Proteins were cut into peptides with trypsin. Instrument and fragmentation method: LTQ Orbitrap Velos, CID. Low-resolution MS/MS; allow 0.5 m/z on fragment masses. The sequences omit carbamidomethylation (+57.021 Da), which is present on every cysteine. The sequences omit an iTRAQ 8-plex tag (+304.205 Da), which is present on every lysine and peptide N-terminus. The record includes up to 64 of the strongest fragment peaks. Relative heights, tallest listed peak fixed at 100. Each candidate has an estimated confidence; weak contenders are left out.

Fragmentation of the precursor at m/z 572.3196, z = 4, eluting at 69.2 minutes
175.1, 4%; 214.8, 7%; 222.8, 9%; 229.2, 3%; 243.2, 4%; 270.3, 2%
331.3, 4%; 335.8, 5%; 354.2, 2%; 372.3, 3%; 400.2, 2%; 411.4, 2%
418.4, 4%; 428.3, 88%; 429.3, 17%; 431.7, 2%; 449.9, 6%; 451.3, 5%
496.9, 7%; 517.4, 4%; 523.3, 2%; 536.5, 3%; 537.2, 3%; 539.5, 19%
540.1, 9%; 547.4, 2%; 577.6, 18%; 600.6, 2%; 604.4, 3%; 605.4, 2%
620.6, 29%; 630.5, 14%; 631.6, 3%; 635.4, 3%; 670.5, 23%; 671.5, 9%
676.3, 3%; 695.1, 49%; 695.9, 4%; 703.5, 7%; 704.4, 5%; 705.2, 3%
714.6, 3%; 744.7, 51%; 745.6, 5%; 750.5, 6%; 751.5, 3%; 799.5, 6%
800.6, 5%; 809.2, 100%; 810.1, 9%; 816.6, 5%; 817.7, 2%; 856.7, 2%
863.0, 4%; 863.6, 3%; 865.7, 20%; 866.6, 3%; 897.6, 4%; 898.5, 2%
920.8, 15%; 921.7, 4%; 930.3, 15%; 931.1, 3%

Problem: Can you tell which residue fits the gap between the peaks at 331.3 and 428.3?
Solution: Gap of 97.0 observed, consistent with residue mass 97.1 for proline (P).

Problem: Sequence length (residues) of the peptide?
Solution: Residues: 17.

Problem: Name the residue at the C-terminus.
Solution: Residue: arginine (R).

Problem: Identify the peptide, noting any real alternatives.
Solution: LVNEERTLEVEIEPGVR (very high)

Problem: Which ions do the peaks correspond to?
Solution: 175.1 is y1, 331.3 is y3, 418.4 is b1, 428.3 is y4, 429.3 is y4 isotope, 449.9 is y8(2+), 517.4 is b2, 539.5 is y5-H2O, 630.5 is b8(2+), 670.5 is y6, 671.5 is y6 isotope, 695.1 is b9(2+), 744.7 is b10(2+), 799.5 is y7, 809.2 is b11(2+), 865.7 is b12(2+), 930.3 is b13(2+)

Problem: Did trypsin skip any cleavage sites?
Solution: Missed cleavage count: 1; located after R6.